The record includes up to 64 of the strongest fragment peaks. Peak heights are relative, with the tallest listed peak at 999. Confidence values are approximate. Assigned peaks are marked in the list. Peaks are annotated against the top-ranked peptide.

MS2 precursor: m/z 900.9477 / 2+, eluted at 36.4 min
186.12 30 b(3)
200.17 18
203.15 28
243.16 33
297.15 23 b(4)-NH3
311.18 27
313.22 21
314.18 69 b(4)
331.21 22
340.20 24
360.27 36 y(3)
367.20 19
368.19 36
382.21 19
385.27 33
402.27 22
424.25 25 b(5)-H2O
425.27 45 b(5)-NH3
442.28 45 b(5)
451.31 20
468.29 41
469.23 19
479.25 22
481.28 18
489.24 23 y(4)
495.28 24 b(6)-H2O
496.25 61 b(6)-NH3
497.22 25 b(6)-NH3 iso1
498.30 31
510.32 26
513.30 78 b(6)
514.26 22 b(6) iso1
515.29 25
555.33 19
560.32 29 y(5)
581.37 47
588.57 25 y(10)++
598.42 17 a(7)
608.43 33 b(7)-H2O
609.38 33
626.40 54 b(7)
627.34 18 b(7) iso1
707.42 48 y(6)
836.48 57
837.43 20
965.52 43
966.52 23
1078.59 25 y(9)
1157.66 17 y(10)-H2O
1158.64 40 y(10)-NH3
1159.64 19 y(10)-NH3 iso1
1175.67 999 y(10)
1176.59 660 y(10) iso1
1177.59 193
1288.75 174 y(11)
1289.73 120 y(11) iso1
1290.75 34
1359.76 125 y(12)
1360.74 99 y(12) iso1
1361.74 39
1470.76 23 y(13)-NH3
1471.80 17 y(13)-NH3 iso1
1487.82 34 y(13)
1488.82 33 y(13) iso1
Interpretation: AGGQQALPLEEFAEQGR, 99%
PTMs: none | Theoretical neutral mass: 1799.8802 Da | Precursor error: +0.3 ppm | Explained intensity: 76% | Backbone bonds with an ion: 10 of 16 | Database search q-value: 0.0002 | Observed mass: 1799.881 Da | Order not shown by the fragments: A1-G3, L9-E11, Q15-R17

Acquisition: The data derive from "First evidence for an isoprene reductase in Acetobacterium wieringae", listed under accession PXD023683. Sample conditions: organism: enrichment culture (Acetobacterium wieringae and Comamonas sp.); material: cells; medium: H2/bicarbonate minimal medium; treatment: no isoprene; time: 10 days. Protease used: trypsin. Acquisition: HCD on Orbitrap Fusion Lumos. Fragment m/z values are accurate only to about 0.5.